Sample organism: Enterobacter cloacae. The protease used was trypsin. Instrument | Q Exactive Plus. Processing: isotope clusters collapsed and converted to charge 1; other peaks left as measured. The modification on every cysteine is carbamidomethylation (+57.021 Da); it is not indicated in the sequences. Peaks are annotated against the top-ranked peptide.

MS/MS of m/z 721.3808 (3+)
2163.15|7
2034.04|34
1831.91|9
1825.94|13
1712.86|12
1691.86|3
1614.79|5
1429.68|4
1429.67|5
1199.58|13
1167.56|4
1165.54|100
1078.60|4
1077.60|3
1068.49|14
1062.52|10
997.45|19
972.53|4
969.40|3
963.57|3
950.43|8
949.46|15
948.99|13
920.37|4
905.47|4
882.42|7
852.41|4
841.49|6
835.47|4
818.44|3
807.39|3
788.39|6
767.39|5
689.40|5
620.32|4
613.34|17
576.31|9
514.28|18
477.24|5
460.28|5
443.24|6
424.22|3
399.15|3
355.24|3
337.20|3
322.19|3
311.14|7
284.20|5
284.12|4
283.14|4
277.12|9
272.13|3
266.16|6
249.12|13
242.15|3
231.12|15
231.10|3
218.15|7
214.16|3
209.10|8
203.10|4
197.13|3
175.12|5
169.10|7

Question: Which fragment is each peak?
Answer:
218.15  y2
266.16  b2
284.20  int. AIV
322.19  int. HAI
337.20  b3
355.24  int. AIVA
460.28  y4
807.39  y14(2+)
948.99  y17(2+)
963.57  b9
1062.52  y9
1199.58  y10
1429.67  y12
1712.86  y15
1825.94  y16
1831.91  b16
2034.04  y18

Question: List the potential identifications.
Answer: KHAIVAITEHICDVDELAK [near certain, 99%]

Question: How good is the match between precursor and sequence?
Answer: The expected m/z is 721.3807, making the error +0.2 ppm.

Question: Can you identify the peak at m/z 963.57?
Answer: The peak at m/z 963.57 is assigned to b9, which represents the first 9 residues (KHAIVAITE), charge 1+.

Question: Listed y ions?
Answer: y2, y4, y9, y10, y12, y14, y15, y16, y17 and y18.